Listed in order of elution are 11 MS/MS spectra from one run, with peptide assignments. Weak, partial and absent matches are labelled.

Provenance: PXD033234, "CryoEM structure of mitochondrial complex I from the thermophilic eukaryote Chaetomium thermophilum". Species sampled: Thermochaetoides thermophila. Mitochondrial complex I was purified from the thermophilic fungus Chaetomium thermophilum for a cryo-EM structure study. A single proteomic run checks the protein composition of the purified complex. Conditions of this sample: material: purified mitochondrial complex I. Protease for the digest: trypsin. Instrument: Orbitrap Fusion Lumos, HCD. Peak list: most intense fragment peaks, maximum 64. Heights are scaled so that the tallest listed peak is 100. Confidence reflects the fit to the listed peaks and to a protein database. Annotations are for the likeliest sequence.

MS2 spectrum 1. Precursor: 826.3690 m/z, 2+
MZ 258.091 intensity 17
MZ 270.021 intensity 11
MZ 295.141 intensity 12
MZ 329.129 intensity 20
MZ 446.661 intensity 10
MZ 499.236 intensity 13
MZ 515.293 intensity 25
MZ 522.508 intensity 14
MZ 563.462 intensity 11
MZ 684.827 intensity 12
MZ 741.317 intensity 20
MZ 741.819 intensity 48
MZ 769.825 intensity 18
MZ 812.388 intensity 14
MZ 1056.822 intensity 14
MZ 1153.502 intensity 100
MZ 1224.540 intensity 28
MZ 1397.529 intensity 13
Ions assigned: {"internal PC[Carbamidomethyl]": 258.091, "internal PC[Carbamidomethyl]A": 329.129, "b5": 499.236, "y4": 515.293, "y12^2": 741.317, "y13^2": 769.825, "y6": 812.388, "y9": 1153.502, "y10": 1224.540}
Best candidate: IGPC[Carbamidomethyl]APEDC[Carbamidomethyl]HPKDR
Probability: 0.90
Mods: carbamidomethylation on C4 and carbamidomethylation on C9 | Molecular formula: C67H106N22O23S2 | Matched intensity: 64% | Species: Chaetomium thermophilum | Residues whose order the peaks leave open: P3-C4, P6-D8, C9-H10, P11-R14

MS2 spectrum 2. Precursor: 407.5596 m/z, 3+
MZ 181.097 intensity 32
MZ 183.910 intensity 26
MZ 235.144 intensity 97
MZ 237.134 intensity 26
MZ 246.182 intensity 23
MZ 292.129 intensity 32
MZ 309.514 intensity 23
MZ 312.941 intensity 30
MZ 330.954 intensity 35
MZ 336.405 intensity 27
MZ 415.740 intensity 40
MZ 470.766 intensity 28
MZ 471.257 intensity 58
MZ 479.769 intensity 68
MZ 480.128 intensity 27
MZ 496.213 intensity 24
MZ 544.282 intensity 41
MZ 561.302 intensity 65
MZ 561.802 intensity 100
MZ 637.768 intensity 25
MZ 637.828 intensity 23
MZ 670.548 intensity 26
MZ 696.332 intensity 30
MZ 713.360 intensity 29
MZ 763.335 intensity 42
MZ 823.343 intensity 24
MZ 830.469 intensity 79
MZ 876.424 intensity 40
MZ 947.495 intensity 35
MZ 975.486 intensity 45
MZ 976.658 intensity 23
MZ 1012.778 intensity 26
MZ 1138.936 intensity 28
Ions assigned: {"a2": 235.144, "y2": 246.182, "y7^2": 415.740, "y8-H2O^2": 470.766, "y8-NH3^2": 471.257, "y8^2": 479.769, "y9^2": 561.302, "y7": 830.469, "a8": 947.495, "b8": 975.486}
Best candidate: VYQGERELVK
Probability: 0.90
Mods: none | Molecular formula: C54H89N15O17 | Matched intensity: 42% | Species: Chaetomium thermophilum | Residues whose order the peaks leave open: G4-L8, V9-K10

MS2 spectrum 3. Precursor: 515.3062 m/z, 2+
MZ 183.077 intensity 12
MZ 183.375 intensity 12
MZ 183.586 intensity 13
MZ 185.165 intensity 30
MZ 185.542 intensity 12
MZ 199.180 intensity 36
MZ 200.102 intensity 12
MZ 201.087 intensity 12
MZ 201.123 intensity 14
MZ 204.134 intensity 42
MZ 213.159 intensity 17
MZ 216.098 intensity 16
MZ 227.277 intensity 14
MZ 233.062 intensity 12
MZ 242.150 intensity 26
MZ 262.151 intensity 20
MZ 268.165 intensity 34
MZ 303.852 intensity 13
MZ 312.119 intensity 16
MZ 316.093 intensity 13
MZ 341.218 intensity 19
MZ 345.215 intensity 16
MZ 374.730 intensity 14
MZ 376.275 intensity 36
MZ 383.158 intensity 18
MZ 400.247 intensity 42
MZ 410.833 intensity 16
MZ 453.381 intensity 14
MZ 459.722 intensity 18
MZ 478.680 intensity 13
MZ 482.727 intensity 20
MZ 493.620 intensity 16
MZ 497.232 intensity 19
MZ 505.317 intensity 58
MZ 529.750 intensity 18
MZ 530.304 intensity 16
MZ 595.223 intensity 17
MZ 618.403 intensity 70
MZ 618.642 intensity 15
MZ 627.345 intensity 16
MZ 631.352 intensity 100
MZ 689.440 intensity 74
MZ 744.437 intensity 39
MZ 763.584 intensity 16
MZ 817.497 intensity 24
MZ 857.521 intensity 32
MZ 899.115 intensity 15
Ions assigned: {"b3-H2O": 268.165, "y5": 530.304, "y6": 631.352, "y7": 744.437, "y8": 857.521}
Best candidate: ATLLTQVGAR
Probability: 0.90
Mods: none | Molecular formula: C44H80N14O14 | Matched intensity: 19% | Species: Chaetomium thermophilum | Residues whose order the peaks leave open: A1-T2, Q6-R10

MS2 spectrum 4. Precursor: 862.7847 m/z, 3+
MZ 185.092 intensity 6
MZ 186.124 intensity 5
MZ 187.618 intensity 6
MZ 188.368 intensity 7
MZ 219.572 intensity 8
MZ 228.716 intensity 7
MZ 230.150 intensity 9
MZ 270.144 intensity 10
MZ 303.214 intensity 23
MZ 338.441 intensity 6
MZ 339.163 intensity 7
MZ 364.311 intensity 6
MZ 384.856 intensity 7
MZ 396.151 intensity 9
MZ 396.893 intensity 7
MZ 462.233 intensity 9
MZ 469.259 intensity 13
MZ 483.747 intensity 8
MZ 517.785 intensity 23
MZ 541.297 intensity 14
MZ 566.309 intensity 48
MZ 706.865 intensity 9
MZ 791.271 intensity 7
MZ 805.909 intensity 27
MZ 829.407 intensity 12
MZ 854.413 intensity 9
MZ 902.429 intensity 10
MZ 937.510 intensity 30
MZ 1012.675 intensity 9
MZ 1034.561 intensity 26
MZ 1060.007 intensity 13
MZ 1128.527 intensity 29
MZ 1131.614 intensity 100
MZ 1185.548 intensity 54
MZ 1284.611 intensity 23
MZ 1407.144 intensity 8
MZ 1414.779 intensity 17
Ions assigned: {"internal PS": 185.092, "internal TPA": 270.144, "y2": 303.214, "b4-H2O": 339.163, "y8^2": 469.259, "y9^2": 517.785, "y10^2": 566.309, "y8": 937.510, "y9": 1034.561, "y10": 1131.614, "y13": 1414.779}
Best candidate: STPATAATAPTTTPSVPPPPPDLDKR
Probability: 0.60

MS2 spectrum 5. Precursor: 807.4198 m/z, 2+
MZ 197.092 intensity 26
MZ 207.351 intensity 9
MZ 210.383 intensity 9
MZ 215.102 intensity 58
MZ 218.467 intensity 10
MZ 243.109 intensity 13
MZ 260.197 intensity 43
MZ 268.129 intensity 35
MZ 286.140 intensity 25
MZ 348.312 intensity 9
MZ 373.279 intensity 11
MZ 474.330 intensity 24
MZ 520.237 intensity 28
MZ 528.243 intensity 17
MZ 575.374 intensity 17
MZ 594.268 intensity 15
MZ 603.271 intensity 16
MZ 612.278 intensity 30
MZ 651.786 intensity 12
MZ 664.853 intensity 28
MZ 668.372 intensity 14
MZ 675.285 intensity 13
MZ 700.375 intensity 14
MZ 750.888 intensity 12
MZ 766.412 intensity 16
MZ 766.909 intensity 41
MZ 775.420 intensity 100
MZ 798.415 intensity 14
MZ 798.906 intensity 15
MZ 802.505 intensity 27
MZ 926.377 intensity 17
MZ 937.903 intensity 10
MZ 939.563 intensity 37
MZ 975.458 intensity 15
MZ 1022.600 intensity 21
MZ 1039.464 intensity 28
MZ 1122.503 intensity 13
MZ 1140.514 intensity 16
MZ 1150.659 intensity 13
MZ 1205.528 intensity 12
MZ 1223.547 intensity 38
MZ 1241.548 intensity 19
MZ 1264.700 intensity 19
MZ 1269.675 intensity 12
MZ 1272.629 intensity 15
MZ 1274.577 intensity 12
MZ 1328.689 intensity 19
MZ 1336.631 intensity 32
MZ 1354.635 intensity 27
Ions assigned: {"b2-H2O": 197.092, "b2": 215.102, "internal NQ": 243.109, "y2": 260.197, "b3-H2O": 268.129, "b3": 286.140, "y3": 373.279, "y4": 474.330, "b9^2": 520.237, "b5": 528.243, "y5": 575.374, "b11-H2O^2": 612.278, "y11^2": 664.853, "y12-CH4SO^2": 668.372, "b6": 675.285, "y12^2": 700.375, "y13^2": 750.888, "p-CH4SO^2": 775.420, "p-H2O^2": 798.415, "p-NH3^2": 798.906, "y7": 802.505, "b8": 926.377, "y8": 939.563, "b9-CH4SO": 975.458, "y9-CH4SO": 1022.600, "b9": 1039.464, "b10-H2O": 1122.503, "b10": 1140.514, "y10-CH4SO": 1150.659, "b11-H2O": 1223.547, "b11": 1241.548, "y11-CH4SO": 1264.700, "y11": 1328.689, "b12-H2O": 1336.631, "b12": 1354.635}
Best candidate: [Acetyl]-ATANQM[Oxidation]HNLTTLIK
Probability: 0.99
Mods: acetylation on the N-terminus and oxidation on M6 | Molecular formula: C68H116N20O23S | Matched intensity: 82% | Species: Chaetomium thermophilum | Residues whose order the peaks leave open: N4-Q5, I13-K14

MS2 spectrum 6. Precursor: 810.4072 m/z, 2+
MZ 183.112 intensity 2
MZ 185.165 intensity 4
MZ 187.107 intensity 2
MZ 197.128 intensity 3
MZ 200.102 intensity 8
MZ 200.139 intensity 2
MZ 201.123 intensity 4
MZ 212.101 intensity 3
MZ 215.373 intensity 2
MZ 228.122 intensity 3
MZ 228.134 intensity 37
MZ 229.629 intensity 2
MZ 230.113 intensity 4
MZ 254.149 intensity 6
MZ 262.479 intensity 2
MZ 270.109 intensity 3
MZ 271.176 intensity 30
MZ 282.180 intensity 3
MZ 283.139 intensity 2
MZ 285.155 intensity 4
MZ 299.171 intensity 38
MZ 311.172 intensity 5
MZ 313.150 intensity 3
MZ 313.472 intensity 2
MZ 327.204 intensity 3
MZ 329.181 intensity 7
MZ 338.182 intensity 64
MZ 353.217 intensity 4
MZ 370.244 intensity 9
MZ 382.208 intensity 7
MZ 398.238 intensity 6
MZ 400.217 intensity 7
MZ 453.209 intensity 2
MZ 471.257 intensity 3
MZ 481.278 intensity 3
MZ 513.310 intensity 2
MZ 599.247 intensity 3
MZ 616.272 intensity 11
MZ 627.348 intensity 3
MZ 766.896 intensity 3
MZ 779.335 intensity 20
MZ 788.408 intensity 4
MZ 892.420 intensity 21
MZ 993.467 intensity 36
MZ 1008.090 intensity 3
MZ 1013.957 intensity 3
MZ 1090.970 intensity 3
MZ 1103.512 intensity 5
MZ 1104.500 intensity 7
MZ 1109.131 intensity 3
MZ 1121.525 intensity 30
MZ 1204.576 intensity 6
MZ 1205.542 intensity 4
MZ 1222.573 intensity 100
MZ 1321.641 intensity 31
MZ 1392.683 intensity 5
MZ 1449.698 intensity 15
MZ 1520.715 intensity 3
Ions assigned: {"internal VT-H2O": 183.112, "internal AGA": 200.102, "a3": 200.139, "internal VT": 201.123, "internal TQ-H2O": 212.101, "b3": 228.134, "internal TQ": 230.113, "a4": 271.176, "b4": 299.171, "internal VTQ-H2O": 311.172, "internal VTQ": 329.181, "y2": 338.182, "a5": 370.244, "b5": 398.238, "internal AVTQ": 400.217, "y3": 453.209, "b6-H2O": 481.278, "y4-NH3": 599.247, "y4": 616.272, "b7": 627.348, "y5": 779.335, "y6": 892.420, "y7": 993.467, "y8-H2O": 1103.512, "y8-NH3": 1104.500, "y8": 1121.525, "y9-NH3": 1205.542, "y9": 1222.573, "y10": 1321.641, "y11": 1392.683, "y12": 1449.698}
Best candidate: VAGAVTQTLYYDYR
Probability: 0.99
Mods: none | Molecular formula: C74H110N18O23 | Matched intensity: 86% | Species: Chaetomium thermophilum | Residues whose order the peaks leave open: V1-A2, Y13-R14

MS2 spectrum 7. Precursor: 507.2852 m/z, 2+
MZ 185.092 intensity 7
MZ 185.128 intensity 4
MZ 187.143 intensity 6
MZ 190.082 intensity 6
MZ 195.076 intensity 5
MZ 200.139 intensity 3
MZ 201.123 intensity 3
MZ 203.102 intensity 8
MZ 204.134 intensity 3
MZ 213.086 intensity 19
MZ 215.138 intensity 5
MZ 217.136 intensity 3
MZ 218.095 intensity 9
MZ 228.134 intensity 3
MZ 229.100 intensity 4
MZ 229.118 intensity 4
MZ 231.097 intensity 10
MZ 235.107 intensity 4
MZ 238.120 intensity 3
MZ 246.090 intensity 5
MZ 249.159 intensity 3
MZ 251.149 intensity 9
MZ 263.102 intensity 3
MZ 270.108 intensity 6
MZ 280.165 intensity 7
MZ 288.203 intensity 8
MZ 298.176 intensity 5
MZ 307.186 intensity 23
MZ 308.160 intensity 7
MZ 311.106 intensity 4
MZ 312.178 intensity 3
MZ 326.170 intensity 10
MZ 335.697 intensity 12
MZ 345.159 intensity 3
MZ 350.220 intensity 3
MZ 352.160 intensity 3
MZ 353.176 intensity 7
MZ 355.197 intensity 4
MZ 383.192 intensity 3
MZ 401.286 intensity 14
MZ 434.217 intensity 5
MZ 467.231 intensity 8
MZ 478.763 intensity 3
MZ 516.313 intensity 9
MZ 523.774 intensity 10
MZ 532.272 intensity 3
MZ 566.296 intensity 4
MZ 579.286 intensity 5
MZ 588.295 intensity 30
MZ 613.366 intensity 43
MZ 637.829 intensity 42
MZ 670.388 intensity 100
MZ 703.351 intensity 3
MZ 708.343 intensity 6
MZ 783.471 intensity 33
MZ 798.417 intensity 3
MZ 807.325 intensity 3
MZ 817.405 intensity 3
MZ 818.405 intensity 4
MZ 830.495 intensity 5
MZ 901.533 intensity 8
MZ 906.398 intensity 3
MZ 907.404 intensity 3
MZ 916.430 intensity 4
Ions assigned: {"internal TI-CO": 187.143, "internal DI-CO": 201.123, "a2": 203.102, "b2-H2O": 213.086, "internal TI": 215.138, "internal DI": 229.118, "b2": 231.097, "internal GPD": 270.108, "y2": 288.203, "y5^2": 307.186, "b3-H2O": 326.170, "y6^2": 335.697, "b4-H2O": 383.192, "y3": 401.286, "y4": 516.313, "y5": 613.366, "y6": 670.388, "y7": 783.471}
Best candidate: ETIGPDILR
Probability: 0.99
Mods: none | Molecular formula: C44H76N12O15 | Matched intensity: 54% | Species: Chaetomium thermophilum | Residues whose order the peaks leave open: E1-T2, L8-R9

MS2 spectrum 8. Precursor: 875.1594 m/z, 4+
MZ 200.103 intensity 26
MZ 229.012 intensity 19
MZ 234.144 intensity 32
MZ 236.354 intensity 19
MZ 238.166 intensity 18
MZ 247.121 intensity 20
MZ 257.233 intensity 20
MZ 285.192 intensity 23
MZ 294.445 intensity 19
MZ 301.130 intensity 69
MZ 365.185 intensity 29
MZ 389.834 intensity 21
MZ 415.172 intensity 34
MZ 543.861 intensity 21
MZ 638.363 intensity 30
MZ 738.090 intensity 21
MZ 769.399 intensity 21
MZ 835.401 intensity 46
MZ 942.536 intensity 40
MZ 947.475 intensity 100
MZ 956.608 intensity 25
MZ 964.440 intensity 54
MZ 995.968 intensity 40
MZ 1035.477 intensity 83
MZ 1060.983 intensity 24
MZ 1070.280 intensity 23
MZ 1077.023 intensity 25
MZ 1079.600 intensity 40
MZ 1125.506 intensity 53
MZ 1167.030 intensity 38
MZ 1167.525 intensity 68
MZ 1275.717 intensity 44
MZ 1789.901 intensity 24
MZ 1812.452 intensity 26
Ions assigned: {"y2": 234.144, "b2": 301.130, "y3": 365.185, "b3": 415.172, "b6": 769.399, "y7": 835.401, "y8": 964.440, "b16^2": 995.968, "y9": 1035.477, "b19-NH3^2": 1167.030, "b19-NH3^2 13C": 1167.525}
Best candidate: YHNIQIFEGPRYELDDEETIAENNEIMSK
Probability: 0.90
Mods: none | Molecular formula: C152H229N39O54S | Matched intensity: 43% | Species: Chaetomium thermophilum | Residues whose order the peaks leave open: Y1-H2, I4-I6, F7-D16, E17-I20, N23-I26, S28-K29

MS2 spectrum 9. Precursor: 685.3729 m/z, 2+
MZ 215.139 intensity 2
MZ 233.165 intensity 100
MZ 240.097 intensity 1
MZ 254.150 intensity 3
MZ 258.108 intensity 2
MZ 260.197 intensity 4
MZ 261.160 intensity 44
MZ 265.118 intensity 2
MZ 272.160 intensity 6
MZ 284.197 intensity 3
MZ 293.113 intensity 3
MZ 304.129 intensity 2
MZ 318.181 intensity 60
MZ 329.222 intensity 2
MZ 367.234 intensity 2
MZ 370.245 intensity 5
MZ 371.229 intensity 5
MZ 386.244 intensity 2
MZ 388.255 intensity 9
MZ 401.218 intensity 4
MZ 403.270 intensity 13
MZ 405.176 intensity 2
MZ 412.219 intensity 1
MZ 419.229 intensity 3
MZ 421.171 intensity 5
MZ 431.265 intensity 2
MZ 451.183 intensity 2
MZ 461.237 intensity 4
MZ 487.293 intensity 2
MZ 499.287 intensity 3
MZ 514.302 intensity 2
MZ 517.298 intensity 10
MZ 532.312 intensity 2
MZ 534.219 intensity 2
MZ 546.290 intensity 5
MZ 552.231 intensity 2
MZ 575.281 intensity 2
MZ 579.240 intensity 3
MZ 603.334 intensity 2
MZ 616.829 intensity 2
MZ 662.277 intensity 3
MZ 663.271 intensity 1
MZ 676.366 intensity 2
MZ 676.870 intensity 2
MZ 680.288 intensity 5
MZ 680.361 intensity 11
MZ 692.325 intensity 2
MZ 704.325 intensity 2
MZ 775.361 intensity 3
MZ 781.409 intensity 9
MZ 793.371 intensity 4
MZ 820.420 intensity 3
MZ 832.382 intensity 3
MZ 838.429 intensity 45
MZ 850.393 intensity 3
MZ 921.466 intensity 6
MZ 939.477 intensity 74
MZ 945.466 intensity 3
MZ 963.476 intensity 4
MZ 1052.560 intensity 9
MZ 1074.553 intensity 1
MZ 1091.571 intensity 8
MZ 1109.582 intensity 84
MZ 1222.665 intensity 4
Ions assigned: {"internal LT": 215.139, "a2": 233.165, "internal EQ-H2O": 240.097, "internal GLT-H2O": 254.150, "internal EQ": 258.108, "y2": 260.197, "b2": 261.160, "internal TY": 265.118, "internal GLT": 272.160, "internal LGL": 284.197, "internal YE": 293.113, "b3": 318.181, "y3-H2O": 370.245, "y3-NH3": 371.229, "y3": 388.255, "a4": 403.270, "internal YEQ": 421.171, "b4": 431.265, "internal GTYE": 451.183, "y8-H2O^2": 461.237, "y4-H2O": 499.287, "b5-H2O": 514.302, "y4": 517.298, "b5": 532.312, "y10-H2O^2": 546.290, "p-H2O^2": 676.366, "p-H2O^2 13C": 676.870, "y5": 680.361, "y6": 781.409, "y7-H2O": 820.420, "y7": 838.429, "y8-H2O": 921.466, "y8": 939.477, "y9": 1052.560, "y10-H2O": 1091.571, "y10": 1109.582, "y11": 1222.665}
Best candidate: FLGLTGTYEQIK
Probability: 0.99
Mods: none | Molecular formula: C64H100N14O19 | Matched intensity: 89% | Species: Chaetomium thermophilum | Residues whose order the peaks leave open: I11-K12

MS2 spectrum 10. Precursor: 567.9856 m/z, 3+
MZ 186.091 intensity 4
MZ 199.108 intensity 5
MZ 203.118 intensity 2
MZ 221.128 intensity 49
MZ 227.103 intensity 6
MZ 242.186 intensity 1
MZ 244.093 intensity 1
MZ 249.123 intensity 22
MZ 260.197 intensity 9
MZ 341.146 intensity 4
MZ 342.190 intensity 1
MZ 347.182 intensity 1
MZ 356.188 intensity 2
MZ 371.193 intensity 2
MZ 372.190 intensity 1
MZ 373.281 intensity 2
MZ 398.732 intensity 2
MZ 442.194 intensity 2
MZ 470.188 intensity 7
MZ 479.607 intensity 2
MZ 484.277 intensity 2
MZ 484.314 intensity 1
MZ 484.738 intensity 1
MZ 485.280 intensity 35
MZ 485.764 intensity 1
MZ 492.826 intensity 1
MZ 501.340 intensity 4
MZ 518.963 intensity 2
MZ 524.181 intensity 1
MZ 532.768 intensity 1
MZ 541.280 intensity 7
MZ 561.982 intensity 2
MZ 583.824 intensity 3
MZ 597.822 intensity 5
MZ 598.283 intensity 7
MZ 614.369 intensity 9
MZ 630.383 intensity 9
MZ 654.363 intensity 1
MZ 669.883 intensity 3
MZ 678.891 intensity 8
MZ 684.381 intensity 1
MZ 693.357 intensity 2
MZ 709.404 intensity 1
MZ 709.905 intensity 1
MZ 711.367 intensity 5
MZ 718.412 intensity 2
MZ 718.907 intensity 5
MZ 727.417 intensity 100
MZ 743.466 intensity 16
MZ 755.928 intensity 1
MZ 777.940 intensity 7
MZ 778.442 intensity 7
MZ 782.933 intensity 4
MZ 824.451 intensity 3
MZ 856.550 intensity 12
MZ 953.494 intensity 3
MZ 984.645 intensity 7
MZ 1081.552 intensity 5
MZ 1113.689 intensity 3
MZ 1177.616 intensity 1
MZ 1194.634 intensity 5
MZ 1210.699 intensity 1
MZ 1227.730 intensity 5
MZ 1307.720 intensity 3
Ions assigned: {"internal TP": 199.108, "a2": 221.128, "internal PE": 227.103, "y2-H2O": 242.186, "internal EN": 244.093, "b2": 249.123, "y2": 260.197, "internal PEN": 341.146, "internal IEQ": 371.193, "internal NEK": 372.190, "y3": 373.281, "internal TPEN": 442.194, "internal PENE": 470.188, "internal IIEQ": 484.277, "y4-NH3": 484.314, "y12^3": 485.280, "y8^2": 492.826, "y4": 501.340, "y13^3": 518.963, "p-H2O^3": 561.982, "internal PENEK": 598.283, "y10^2": 614.369, "y5": 630.383, "y11-H2O^2": 669.883, "y11^2": 678.891, "internal PENEKI": 711.367, "y12-H2O^2": 718.412, "y12-NH3^2": 718.907, "y12^2": 727.417, "y6": 743.466, "y13^2": 777.940, "y13^2 13C": 778.442, "y7": 856.550, "y8": 984.645, "y9": 1113.689, "y10-NH3": 1210.699, "y10": 1227.730}
Best candidate: FTPENEKIIEQILK
Probability: 0.99
Mods: none | Molecular formula: C78H128N18O24 | Matched intensity: 85% | Species: Chaetomium thermophilum | Residues whose order the peaks leave open: L13-K14

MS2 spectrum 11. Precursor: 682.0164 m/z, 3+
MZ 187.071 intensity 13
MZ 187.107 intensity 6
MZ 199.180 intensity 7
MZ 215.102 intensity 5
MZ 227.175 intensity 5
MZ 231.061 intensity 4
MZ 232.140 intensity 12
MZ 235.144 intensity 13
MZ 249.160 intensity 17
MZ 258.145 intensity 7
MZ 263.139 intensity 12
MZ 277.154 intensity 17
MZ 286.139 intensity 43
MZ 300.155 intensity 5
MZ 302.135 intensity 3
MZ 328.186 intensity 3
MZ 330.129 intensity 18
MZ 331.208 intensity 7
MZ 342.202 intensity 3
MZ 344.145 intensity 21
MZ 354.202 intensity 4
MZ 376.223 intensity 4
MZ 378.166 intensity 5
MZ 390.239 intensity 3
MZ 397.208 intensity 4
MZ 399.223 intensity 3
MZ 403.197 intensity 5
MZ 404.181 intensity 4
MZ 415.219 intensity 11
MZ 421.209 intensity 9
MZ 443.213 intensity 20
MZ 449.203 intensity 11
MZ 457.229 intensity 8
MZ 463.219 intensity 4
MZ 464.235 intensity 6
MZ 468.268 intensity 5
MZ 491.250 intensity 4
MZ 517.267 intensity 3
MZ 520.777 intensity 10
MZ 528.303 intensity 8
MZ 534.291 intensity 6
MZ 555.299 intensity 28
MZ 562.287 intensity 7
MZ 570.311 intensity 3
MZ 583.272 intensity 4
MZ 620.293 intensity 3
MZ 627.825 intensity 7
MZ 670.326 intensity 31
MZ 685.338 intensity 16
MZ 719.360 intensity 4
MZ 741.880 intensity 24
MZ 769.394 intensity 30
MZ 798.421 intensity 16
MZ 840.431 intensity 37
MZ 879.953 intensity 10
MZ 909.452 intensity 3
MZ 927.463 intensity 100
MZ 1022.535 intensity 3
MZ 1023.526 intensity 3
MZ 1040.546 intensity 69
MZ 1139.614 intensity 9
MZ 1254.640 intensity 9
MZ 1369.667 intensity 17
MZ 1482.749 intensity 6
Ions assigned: {"b2": 187.071, "internal DV-CO": 187.107, "internal LL-CO": 199.180, "internal DV": 215.102, "internal LL": 227.175, "internal DD": 231.061, "y2": 232.140, "internal VY-CO": 235.144, "internal YL-CO": 249.160, "a3": 258.145, "internal VY": 263.139, "internal YL": 277.154, "b3": 286.139, "internal VDS": 302.135, "internal DVL": 328.186, "internal DDV": 330.129, "y3": 331.208, "internal LLD": 342.202, "internal LDD": 344.145, "internal VYL": 376.223, "internal DVY": 378.166, "internal YLL": 390.239, "internal DVLS": 415.219, "a4": 421.209, "internal LDDV": 443.213, "b4": 449.203, "internal LLDD": 457.229, "y9^2": 464.235, "y4": 468.268, "internal DVYL": 491.250, "y10^2": 520.777, "a5": 534.291, "y5": 555.299, "b5": 562.287, "y11^2": 570.311, "y12^2": 627.825, "y6": 670.326, "y13^2": 685.338, "y14^2": 741.880, "y7": 769.394, "y15^2": 798.421, "y8": 840.431, "y16^2": 879.953, "y9-H2O": 909.452, "y9": 927.463, "y10-H2O": 1022.535, "y10-NH3": 1023.526, "y10": 1040.546, "y11": 1139.614, "y12": 1254.640, "y13": 1369.667, "y14": 1482.749}
Best candidate: ADVYLLDDVLSAVDSHVGR
Probability: 0.99
Mods: none | Molecular formula: C89H142N24O31 | Matched intensity: 94% | Species: Chaetomium thermophilum | Residues whose order the peaks leave open: A1-D2, G18-R19